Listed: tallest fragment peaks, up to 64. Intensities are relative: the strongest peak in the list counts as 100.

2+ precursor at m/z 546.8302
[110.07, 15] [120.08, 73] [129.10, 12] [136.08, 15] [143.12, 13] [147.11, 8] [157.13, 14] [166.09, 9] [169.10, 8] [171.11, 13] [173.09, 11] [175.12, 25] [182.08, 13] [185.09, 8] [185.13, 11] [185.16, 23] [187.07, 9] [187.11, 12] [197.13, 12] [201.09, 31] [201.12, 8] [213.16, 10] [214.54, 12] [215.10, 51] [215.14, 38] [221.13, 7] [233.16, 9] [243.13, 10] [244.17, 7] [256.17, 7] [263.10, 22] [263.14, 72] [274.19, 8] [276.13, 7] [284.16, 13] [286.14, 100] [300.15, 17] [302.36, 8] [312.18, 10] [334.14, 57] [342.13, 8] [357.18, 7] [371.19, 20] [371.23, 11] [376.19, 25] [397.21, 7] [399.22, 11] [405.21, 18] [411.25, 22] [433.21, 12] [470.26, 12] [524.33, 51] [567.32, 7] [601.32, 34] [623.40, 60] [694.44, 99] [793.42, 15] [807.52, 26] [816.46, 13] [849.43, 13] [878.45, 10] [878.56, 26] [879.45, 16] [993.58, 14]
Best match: VDALAVIVHR [0.99]
Elemental formula: C49H85N15O13
Theoretical neutral mass: 1091.6451 Da
Intensity explained: 44%
Bond coverage: 9 of 9
Source protein: Elongation factor 4 (lepA, Q5ZUD2)
Position in protein: 504-513
Organism: Legionella pneumophila
Neutral mass: 1091.646 Da
Matched peaks:
110.07 immonium H
175.12 y1
187.11 a2
215.10 b2
256.17 int ALA
286.14 b3
300.15 int DAL
312.18 y2
371.19 int DALA
371.23 a4
399.22 b4
411.25 y3
470.26 b5
524.33 y4
623.40 y5
694.44 y6
807.52 y7
878.56 y8
993.58 y9

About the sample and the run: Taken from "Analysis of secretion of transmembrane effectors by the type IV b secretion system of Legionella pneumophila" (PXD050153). The sample analysed here came from Legionella pneumophila. The proteins underwent trypsin digestion. Instrument: Q Exactive, HCD.